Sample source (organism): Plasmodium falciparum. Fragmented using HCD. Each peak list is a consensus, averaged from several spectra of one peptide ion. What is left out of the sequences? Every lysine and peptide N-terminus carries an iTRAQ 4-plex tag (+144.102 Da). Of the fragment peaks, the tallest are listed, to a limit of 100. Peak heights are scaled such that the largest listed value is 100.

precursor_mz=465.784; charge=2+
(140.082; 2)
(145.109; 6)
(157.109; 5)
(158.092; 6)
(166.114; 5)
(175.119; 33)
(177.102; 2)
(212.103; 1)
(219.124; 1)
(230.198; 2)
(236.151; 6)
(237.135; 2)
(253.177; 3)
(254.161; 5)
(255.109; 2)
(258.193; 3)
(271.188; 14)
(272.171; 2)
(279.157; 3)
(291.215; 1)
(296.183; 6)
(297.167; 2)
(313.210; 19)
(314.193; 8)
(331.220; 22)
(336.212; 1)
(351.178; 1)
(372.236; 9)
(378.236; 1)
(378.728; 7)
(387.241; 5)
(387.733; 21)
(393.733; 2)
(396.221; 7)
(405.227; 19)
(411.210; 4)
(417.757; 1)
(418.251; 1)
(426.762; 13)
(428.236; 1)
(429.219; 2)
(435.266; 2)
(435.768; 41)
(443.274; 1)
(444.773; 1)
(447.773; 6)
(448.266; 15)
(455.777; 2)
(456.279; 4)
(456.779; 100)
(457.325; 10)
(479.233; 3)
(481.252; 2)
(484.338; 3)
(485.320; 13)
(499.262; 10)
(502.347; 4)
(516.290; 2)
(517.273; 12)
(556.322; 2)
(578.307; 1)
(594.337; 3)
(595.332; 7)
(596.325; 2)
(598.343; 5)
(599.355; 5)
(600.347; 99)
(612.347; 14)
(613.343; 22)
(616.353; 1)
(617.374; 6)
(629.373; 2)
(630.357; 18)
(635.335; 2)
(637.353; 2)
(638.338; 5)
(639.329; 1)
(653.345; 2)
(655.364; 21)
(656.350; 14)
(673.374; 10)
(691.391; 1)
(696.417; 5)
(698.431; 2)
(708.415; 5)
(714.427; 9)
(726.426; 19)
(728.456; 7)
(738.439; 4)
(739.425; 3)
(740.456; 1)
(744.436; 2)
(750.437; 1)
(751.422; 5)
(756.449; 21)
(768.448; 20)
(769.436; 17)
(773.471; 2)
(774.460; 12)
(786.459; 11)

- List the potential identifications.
  LGGIDRR
ID confidence: 0.99

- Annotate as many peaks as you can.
  - y1 +R, 175.119
- y2 +R, 331.220
- y5 +GID, 616.353
- y6 +G, 673.374
- b1 +L, 258.193
- b3 +GG, 372.236
- b4 +I, 485.320
- b5 +D, 600.347
- b6 +R, 756.449
- b6^2, 378.728
- y1-H2O, 157.109
- y1-NH3, 158.092
- y2-H2O, 313.210
- y2-NH3, 314.193
- y3-H2O, 428.236
- y3-NH3, 429.219
- y5-H2O, 598.343
- y6-H2O, 655.364
- y6-NH3, 656.350
- b6-H2O, 738.439
- b6-NH3, 739.425
- a1, 230.198
- a4, 457.325
- a6, 728.456
- precursor-H2O^2, 456.779
- cleaved tag, 145.109

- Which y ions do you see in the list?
  y1, y2, y5 and y6.

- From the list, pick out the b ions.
  b1, b3, b4, b5 and b6.

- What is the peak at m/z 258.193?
  The identity of the m/z 258.193 peak is b1: the first residue (L), charge 1+.